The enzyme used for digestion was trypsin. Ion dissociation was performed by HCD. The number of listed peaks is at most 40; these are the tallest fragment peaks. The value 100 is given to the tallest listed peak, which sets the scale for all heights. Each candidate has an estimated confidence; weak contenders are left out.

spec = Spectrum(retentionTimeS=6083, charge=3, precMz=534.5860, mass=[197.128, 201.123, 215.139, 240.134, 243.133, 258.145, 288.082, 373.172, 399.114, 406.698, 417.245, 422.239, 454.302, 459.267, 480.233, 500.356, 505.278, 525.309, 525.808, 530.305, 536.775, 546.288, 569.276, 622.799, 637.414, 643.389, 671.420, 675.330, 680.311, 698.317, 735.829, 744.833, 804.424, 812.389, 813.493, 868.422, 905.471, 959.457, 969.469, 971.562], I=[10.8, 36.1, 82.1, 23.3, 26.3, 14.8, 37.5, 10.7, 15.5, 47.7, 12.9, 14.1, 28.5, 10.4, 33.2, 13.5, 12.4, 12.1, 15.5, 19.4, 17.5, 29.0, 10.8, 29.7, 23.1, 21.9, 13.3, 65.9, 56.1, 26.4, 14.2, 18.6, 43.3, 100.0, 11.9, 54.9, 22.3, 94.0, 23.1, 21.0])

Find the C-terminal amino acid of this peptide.
R, arginine.

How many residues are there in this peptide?
The peptide has 13 residues.

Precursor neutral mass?
A neutral mass of 1600.736 Da follows from (m/z − 1.00728) × 3.

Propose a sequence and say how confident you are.
- LEDGDIFHEEIER (very high)

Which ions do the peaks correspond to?
a2 215.14 | b2 243.13 | int DGD 288.08 | y6(2+) 406.70 | y3 417.25 | y7(2+) 480.23 | y8(2+) 536.78 | y4 546.29 | y10(2+) 622.80 | y5 675.33 | y11(2+) 680.31 | y12-18(2+) 735.83 | y12(2+) 744.83 | y6 812.39 | y7 959.46